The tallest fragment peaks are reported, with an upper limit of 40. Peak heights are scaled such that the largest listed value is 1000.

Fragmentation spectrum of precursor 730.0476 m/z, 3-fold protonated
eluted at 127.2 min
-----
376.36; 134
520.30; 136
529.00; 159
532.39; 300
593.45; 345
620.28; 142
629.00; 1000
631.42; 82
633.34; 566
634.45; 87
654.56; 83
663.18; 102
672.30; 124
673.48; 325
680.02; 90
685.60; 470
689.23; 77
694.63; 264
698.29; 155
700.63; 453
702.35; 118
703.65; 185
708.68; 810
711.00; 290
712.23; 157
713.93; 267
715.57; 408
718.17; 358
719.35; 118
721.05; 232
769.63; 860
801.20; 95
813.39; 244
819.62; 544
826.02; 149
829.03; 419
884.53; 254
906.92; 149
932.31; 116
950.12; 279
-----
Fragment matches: 532.39 -> y4; 593.45 -> b9^2+; 629.00 -> b10^2+; 631.42 -> y11^2+; 633.34 -> y5; 634.45 -> y5 isotope; 685.60 -> b11^2+; 700.63 -> b5; 769.63 -> b13-H2O^2+; 813.39 -> b6; 819.62 -> y7; 829.03 -> b14^2+; 884.53 -> b15-H2O^2+; 950.12 -> b16^2+
Best candidate: (tmt)-AQDGVINEEALSVTELDR
Estimated confidence: fairly confident
Mods: a TMT 6/10/11-plex tag on the N-terminus
Elemental formula: C89[13C]4H155N24[15N]O35
Error: -0.6 ppm
Backbone bonds with an ion: 9 of 17
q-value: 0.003
Neutral mass: 2187.121 Da
Peptide ends: one end was not made by the enzyme

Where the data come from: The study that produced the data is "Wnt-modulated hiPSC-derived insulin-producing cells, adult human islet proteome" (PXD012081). The biological material was derived from Homo sapiens. The sample: run type: fraction series; material: hiPSC-derived pancreatic endocrine cells and adult pancreatic islets (mixed in TMT pool); extract: basic pH reversed-phase peptide fraction. Enzymatic digestion was performed using trypsin. MS instrument: Orbitrap Fusion | fragmentation: CID. The fragment scans are low resolution (about ±0.5 m/z).